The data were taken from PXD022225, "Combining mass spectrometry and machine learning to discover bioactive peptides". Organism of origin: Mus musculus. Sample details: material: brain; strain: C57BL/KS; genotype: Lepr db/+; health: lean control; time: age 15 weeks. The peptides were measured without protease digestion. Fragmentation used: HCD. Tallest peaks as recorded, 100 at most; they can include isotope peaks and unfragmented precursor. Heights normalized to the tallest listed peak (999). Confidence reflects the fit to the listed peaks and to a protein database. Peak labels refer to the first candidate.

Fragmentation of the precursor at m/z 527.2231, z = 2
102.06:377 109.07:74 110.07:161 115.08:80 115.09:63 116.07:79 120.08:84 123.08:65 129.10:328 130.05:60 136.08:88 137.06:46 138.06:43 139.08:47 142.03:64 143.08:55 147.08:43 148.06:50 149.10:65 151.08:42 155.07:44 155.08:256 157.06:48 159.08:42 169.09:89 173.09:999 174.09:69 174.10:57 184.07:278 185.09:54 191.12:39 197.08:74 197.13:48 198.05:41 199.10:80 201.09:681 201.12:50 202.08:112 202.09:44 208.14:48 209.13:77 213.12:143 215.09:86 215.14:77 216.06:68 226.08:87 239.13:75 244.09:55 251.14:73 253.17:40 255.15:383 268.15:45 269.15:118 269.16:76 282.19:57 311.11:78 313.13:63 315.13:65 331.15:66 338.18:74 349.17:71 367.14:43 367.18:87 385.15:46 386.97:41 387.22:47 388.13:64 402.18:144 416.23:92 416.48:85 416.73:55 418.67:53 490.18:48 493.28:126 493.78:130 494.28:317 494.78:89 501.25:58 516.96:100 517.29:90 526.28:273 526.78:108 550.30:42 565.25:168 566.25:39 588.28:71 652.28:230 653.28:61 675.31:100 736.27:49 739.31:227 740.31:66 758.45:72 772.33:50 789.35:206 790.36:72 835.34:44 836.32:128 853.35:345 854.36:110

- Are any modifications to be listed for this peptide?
  Reportable modification: yes; oxidation on M7.

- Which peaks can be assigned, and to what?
  a2	173.09
b2	201.09
y2	255.15
imm. E	102.06
y7	853.35
y5	652.28
y6	739.31
y7-CH4SO	789.35
y4	565.25
imm. H	110.07
y3	402.18
y7-NH3	836.32
y7 isotope	854.36
y6-CH4SO	675.31
imm. Y	136.08
y3-CH4SO	338.18
y7-CH4SO isotope	790.36
y5-CH4SO	588.28
y6 isotope	740.31
b3	315.13
y5 isotope	653.28
y4-CH4SO	501.25
a2 isotope	174.10
y7-NH3++	418.67
y7-H2O	835.34
b2 isotope	202.09
y4 isotope	566.25

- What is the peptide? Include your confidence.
  AENSSYM[+15.9949]HV (99%)

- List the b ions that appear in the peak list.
  b2 and b3.

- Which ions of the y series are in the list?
  y2, y3, y4, y5, y6 and y7.